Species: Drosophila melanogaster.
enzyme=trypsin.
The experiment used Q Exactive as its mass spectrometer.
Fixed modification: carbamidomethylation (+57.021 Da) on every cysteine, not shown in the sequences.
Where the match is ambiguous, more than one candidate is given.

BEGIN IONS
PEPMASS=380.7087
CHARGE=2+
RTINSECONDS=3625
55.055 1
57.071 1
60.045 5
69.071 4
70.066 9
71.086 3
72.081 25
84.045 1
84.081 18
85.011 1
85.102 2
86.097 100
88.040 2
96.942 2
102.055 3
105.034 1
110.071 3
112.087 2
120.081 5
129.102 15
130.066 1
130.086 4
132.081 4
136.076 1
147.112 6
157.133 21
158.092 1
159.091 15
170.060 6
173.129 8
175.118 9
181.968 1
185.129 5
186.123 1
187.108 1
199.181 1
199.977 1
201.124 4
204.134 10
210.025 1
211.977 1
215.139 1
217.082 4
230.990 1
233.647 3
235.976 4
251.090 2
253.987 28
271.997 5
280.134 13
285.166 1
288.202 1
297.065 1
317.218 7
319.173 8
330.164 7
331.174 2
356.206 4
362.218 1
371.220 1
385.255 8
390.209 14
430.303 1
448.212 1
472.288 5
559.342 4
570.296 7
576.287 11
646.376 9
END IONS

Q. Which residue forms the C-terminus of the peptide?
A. R, arginine.

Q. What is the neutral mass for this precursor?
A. (m/z − 1.00728) × 2 = 759.403 Da.

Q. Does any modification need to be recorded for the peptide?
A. No, there is none to report.

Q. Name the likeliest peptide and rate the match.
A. ALWAGSR
ID confidence: fairly high
Alternatives: nothing close

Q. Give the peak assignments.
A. y1 = 175.118; y3 = 319.173; y4 = 390.209; y5 = 576.287; b2 = 185.129; y1-NH3 = 158.092; y5-NH3++ = 280.134; a2 = 157.133; imm(S) = 60.045; imm(L/I) = 86.097; imm(R-NH3) = 112.087; imm(W) = 159.091

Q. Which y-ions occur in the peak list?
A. y1, y3, y4 and y5.

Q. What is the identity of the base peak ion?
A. Peak m/z 86.097 -> imm(L/I): the immonium ion of leucine or isoleucine.

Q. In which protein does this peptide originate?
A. Titin (sls, Q9I7U4), residues 3580 to 3586; it is shared, with other genes numbering 1.

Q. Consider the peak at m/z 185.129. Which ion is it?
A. At m/z 185.129: b2, corresponding to the first 2 residues (AL), charge 1+.